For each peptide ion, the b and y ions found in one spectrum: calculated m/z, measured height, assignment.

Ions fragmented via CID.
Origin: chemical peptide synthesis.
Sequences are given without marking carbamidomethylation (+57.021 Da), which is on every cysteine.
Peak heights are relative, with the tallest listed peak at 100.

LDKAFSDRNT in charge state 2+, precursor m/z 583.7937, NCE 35
357.213 6 b3
390.210 9 y3
405.691 2 y7^2+
428.250 15 b4
467.243 3 b8^2+
469.738 59 y8^2+
505.237 21 y4
524.265 100 b9^2+
527.252 18 y9^2+
575.319 95 b5
592.269 14 y5
662.351 11 b6
739.337 44 y6
777.378 17 b7
810.374 39 y7
933.479 5 b8
938.469 3 y8
1047.522 3 b9

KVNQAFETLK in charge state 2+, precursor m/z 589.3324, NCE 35
228.171 7 b2
260.197 8 y2
342.214 3 b3
361.245 23 y3
409.214 1 b7^2+
459.738 3 b8^2+
470.272 2 b4
490.287 13 y4
516.280 1 b9^2+
525.285 2 y9^2+
541.309 6 b5
637.356 23 y5
688.378 10 b6
708.393 34 y6
817.420 27 b7
836.451 14 y7
918.468 19 b8
950.494 100 y8
1031.552 38 b9
1049.563 66 y9

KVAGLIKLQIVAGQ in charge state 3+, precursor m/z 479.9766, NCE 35
147.076 6 y1
204.098 10 y2
275.135 11 y3
299.208 1 b3
356.229 2 b4
374.203 7 y4
412.292 11 b8^2+
428.766 1 y8^2+
469.313 6 b5
487.287 3 y5
532.863 22 b10^2+
582.397 100 b6
615.346 1 y6
617.916 90 b12^2+
646.427 83 b13^2+
655.414 8 y13^2+
710.492 7 b7
728.430 1 y7
823.576 1 b8

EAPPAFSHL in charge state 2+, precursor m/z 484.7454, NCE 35
201.087 2 b2
269.161 1 y2
356.193 46 y3
384.706 100 y7^2+
419.198 6 b8^2+
420.224 3 y8^2+
466.230 7 b5
503.261 11 y4
574.298 3 y5
613.298 1 b6
671.351 7 y6
768.404 7 y7
837.389 1 b8

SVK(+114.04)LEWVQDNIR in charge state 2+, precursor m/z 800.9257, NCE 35
288.203 2 y2
372.704 4 y6^2+
402.246 9 y3
429.246 24 b3
517.273 21 y4
530.265 4 y8^2+
542.330 16 b4
600.306 3 b9^2+
645.331 49 y5
657.328 2 b10^2+
671.372 35 b5
707.875 100 y10^2+
713.870 2 b11^2+
744.400 68 y6
757.410 7 y11^2+
857.452 14 b6
930.479 61 y7
956.520 25 b7
1059.522 54 y8
1084.579 10 b8
1172.606 49 y9
1199.605 6 b9
1313.648 3 b10
1414.744 2 y10
1426.733 6 b11